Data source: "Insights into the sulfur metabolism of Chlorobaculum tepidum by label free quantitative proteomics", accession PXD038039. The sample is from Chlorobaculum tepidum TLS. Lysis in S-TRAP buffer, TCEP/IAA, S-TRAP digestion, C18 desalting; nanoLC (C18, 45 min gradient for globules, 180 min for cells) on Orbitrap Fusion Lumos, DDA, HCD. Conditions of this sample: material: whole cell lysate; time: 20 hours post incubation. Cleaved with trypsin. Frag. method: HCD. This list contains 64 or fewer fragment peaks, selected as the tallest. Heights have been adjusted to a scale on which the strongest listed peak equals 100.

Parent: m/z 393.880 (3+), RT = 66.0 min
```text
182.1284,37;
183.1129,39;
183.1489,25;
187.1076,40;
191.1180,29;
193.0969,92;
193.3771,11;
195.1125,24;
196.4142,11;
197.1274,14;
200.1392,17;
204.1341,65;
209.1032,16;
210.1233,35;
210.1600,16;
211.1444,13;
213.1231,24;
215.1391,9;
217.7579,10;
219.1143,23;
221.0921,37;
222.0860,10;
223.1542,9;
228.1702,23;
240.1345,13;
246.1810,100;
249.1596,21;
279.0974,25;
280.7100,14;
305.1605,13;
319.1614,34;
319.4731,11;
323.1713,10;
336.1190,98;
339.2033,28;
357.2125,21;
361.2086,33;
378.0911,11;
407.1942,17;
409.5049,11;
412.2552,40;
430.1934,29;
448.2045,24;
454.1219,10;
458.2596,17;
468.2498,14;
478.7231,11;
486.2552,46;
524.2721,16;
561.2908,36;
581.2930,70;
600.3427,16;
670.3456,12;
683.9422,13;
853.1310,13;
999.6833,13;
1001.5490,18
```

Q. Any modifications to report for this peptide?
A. Negative.

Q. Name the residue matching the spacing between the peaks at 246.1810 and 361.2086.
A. That is a gap of 115.0276, so it matches aspartate (D) (residue mass 115.0269).

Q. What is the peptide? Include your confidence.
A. KVEELGYDVK
Confidence in the match: secure, 99%

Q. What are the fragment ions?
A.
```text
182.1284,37 unknown;
183.1129,39 unknown;
183.1489,25 unknown;
187.1076,40 unknown;
191.1180,29 unknown;
193.0969,92 unknown;
193.3771,11 unknown;
195.1125,24 unknown;
196.4142,11 unknown;
197.1274,14 unknown;
200.1392,17 unknown;
204.1341,65 unknown;
209.1032,16 unknown;
210.1233,35 unknown;
210.1600,16 b2-H2O;
211.1444,13 b2-NH3;
213.1231,24 unknown;
215.1391,9 unknown;
217.7579,10 unknown;
219.1143,23 unknown;
221.0921,37 unknown;
222.0860,10 unknown;
223.1542,9 unknown;
228.1702,23 b2;
240.1345,13 unknown;
246.1810,100 y2;
249.1596,21 unknown;
279.0974,25 unknown;
280.7100,14 unknown;
305.1605,13 unknown;
319.1614,34 unknown;
319.4731,11 unknown;
323.1713,10 unknown;
336.1190,98 internal GYD;
339.2033,28 b3-H2O;
357.2125,21 b3;
361.2086,33 y3;
378.0911,11 unknown;
407.1942,17 unknown;
409.5049,11 unknown;
412.2552,40 unknown;
430.1934,29 unknown;
448.2045,24 unknown;
454.1219,10 unknown;
458.2596,17 a4;
468.2498,14 b4-H2O;
478.7231,11 unknown;
486.2552,46 b4;
524.2721,16 y4;
561.2908,36 unknown;
581.2930,70 y5;
600.3427,16 unknown;
670.3456,12 unknown;
683.9422,13 unknown;
853.1310,13 unknown;
999.6833,13 unknown;
1001.5490,18 unknown
```

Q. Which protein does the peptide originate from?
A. Adenylosuccinate synthetase (purA, Q8KAK6), residues 95 to 104.

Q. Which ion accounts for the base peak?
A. The identity of the m/z 246.1810 peak is y2: the last 2 residues (VK), charge 1+.

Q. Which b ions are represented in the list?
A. b2, b3 and b4.

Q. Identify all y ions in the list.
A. y2, y3, y4 and y5.